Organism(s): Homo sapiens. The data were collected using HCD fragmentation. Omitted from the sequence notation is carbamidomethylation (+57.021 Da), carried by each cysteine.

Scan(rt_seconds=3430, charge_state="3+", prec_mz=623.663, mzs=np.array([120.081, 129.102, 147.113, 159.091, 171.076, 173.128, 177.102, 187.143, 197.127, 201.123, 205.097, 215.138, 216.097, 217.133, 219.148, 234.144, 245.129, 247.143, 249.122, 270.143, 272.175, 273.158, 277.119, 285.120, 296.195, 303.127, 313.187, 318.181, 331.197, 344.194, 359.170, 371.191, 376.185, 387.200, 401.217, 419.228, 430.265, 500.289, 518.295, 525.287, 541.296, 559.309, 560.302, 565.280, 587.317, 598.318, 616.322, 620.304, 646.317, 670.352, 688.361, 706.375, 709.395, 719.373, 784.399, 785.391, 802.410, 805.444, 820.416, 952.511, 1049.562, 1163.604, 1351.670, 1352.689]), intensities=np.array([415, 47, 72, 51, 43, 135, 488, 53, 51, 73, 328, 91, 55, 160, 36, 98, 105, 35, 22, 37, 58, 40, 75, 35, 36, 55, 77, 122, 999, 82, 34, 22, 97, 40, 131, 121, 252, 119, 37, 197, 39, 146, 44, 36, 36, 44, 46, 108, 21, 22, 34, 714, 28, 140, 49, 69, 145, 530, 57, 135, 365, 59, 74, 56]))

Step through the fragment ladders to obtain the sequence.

The precursor at m/z 623.663, charge 3+, has a neutral mass of 1867.967 Da.

y series | from C-terminus | start H2O + H+ (19.018):
y1 147.113: +128.095 = K
y2 234.144: +87.031 = S
y3 331.197: +97.053 = P
y4 430.265: +99.068 = V
y5 559.309: +129.044 = E
y7 805.444: +246.135 = a gap consistent with F + V
y8 952.511: +147.067 = F
y9 1049.562: +97.051 = P
Final y -> MH+: 819.41 = residues not identified by this step

b fragments, read from the N-terminus, starting with one proton (1.007):
b2 205.097: +204.090 = a gap consistent with F + G
b3 318.181: +113.084 = L/I
b4 419.228: +101.047 = T
b5 518.295: +99.067 = V
b7 706.375: +188.080 = a gap consistent with G + M, or S + T
b8 820.416: +114.041 = N
b(n) 1163.604: +343.188 = residues not identified by this step

Joining the ladders at b 1163.604 and y 805.444: 99.07 = V
Joining the ladders at b 1163.604 and y 559.309: 147.07 = F

Reading, N- to C-terminus: {204.090}LTV{188.080}NPFVFEVPSK (unresolved stretches are given as masses). Read L as L or I.

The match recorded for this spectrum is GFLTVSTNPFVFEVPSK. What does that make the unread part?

204.090 = GF (calculated 204.090)
188.080 = ST (calculated 188.080)
The whole peptide comes to 1867.972 Da, against 1867.967 measured.

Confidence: 99%
Peak labels: immonium F 120.081; y1-H2O 129.102; y1 147.113; internal TV-CO 173.128; a2 177.102; internal LT-CO 187.143; internal VP 197.127; internal TV 201.123; b2 205.097; internal LT 215.138; internal TN 216.097; internal PF-CO 217.133; internal FV-CO 219.148; y2 234.144; internal PF 245.129; internal FV 247.143; internal FE-CO 249.122; internal FE 277.119; internal STN-H2O 285.120; internal STN 303.127; y3-H2O 313.187; b3 318.181; y3 331.197; internal PFV 344.194; internal NPF 359.170; internal VFE 376.185; b4-H2O 401.217; b4 419.228; y4 430.265; b5-H2O 500.289; b5 518.295; y9 2+ 525.287; y5-H2O 541.296; y5 559.309; b6-H2O 587.317; internal PFVFE 620.304; b7-H2O 688.361; b7 706.375; internal PFVFEV 719.373; b8-H2O 802.410; y7 805.444; b8 820.416; y8 952.511; y9 1049.562; b11 1163.604